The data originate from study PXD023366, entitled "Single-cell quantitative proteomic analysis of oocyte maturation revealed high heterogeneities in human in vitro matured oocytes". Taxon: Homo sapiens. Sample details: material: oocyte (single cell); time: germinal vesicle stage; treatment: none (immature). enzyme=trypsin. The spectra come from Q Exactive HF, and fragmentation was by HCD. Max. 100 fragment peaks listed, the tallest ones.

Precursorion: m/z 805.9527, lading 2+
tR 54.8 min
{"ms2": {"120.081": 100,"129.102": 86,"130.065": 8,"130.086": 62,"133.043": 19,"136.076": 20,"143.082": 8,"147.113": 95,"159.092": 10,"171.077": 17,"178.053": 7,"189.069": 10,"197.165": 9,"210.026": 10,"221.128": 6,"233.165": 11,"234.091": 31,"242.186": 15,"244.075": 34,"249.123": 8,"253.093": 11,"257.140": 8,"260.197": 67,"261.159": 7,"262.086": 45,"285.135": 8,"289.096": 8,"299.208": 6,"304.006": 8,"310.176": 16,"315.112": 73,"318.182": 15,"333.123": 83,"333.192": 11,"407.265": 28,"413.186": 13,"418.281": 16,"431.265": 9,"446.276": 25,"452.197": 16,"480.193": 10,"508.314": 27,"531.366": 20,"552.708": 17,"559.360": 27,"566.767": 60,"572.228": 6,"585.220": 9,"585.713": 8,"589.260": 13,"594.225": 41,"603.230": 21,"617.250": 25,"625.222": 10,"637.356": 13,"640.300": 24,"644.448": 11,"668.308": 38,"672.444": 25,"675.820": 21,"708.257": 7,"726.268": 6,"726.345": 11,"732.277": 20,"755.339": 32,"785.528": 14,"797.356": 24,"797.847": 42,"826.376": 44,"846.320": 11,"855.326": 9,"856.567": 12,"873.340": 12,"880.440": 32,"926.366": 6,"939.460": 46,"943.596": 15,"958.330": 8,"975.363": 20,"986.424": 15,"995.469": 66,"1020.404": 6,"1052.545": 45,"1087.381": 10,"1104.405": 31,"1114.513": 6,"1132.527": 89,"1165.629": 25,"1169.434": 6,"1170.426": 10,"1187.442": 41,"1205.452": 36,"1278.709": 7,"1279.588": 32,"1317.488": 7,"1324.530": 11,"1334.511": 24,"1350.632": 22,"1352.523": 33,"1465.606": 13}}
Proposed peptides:
  KGFLLLLASPSACYK [high, 99%]
Formula: C76H123N17O19S
Theoretical neutral mass: 1609.8902 Da
Matched intensity: 38%
Bond coverage: 10 of 14
Protein: Inactive protein-arginine deiminase type-6 (PADI6, Q6TGC4)
Residues: 498-512
Taxon: Homo sapiens
Assignments: 120.08 [imm(F)], 147.11 [y1], 129.10 [y1-H2O], 130.09 [y1-NH3], 939.46 [y9], 262.09 [int SAC], 1052.55 [y10], 826.38 [y8], 668.31 [y6], 244.08 [int SAC-H2O], 755.34 [y7], 559.36 [b5], 672.44 [b6], 1165.63 [y11], 446.28 [b4], 531.37 [a5], 136.08 [imm(Y)], 418.28 [a4], 310.18 [y2], 943.60 [b9], 318.18 [int GFL], 785.53 [b7], 413.19 [y3], 856.57 [b8], 644.45 [a6], 333.19 [b3], 431.27 [int GFLL], 1278.71 [y12]